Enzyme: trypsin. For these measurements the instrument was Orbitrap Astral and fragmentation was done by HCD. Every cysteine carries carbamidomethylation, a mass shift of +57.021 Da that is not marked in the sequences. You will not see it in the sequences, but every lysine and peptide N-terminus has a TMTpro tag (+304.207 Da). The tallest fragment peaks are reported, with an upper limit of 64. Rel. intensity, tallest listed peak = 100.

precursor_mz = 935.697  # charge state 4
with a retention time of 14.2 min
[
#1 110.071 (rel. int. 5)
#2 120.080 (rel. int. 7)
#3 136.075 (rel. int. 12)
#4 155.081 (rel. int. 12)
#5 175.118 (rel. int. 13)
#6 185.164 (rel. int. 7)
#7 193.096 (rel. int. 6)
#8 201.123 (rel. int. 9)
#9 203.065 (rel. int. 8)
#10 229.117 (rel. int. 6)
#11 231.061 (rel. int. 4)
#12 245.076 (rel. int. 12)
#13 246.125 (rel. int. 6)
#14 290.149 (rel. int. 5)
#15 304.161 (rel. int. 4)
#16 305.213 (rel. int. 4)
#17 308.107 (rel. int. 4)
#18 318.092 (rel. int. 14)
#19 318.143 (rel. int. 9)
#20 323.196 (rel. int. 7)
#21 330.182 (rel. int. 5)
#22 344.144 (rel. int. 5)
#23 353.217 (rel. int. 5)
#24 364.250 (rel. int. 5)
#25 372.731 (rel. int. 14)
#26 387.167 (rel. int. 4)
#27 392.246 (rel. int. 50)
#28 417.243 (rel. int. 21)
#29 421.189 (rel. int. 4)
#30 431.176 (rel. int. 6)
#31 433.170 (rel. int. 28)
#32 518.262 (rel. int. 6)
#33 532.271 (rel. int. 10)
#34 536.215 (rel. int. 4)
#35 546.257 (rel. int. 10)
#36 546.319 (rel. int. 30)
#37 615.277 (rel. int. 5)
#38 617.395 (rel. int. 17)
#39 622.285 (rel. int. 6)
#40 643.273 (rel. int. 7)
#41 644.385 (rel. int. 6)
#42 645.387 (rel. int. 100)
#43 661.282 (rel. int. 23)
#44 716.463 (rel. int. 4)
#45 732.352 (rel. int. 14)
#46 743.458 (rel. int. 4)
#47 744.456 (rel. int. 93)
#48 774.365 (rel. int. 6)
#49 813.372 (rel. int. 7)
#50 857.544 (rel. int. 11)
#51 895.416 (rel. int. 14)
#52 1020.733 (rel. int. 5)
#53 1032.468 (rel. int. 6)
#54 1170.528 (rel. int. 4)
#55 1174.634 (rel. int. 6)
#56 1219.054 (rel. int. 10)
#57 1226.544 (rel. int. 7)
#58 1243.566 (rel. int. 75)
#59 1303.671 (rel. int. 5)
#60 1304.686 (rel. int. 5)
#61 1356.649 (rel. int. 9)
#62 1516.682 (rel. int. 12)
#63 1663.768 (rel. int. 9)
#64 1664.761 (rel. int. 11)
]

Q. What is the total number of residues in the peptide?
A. Residues: 30.

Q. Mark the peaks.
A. 110.071 = immonium H; 120.080 = immonium F; 136.075 = immonium Y; 155.081 = internal PG; 175.118 = y1+; 201.123 = internal IS; 203.065 = internal SD; 229.117 = internal DL; 231.061 = internal DD; 245.076 = internal DE; 304.161 = y2+; 305.213 = tag ion; 308.107 = internal FC; 318.092 = internal SDD; 318.143 = internal PGY; 344.144 = internal DLD; 353.217 = internal PGVV; 364.250 = a1+; 392.246 = b1+; 417.243 = y3+; 421.189 = internal LFC; 431.176 = internal ISDD; 433.170 = internal PGYD; 532.271 = y4+; 536.215 = internal DLFC; 546.257 = internal PGYDL; 546.319 = b3+; 617.395 = a4+; 622.285 = y10++; 645.387 = b4+; 661.282 = internal PGYDLD; 716.463 = a5+; 732.352 = y6+; 744.456 = b5+; 857.544 = b6+; 895.416 = y7+; 1032.468 = y8+; 1170.528 = y19++; 1174.634 = b9+; 1219.054 = y20++; 1226.544 = y10-NH3+; 1243.566 = y10+; 1303.671 = b10+; 1356.649 = y11+; 1516.682 = y12+; 1663.768 = y13+; 1664.761 = y13+ isotope

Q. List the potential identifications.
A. {"SPGVVISDDEPGYDLDLFCIPNHYAEDLER": 0.99}

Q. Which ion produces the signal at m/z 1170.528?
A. Assignment for m/z 1170.528: y19++, i.e. the last 19 residues (GYDLDLFCIPNHYAEDLER), charge 2+.

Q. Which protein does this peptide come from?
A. Hypoxanthine-guanine phosphoribosyltransferase (HPRT1, P00492), residues 5 to 34.

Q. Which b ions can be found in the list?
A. b1, b3, b4, b5, b6, b9 and b10.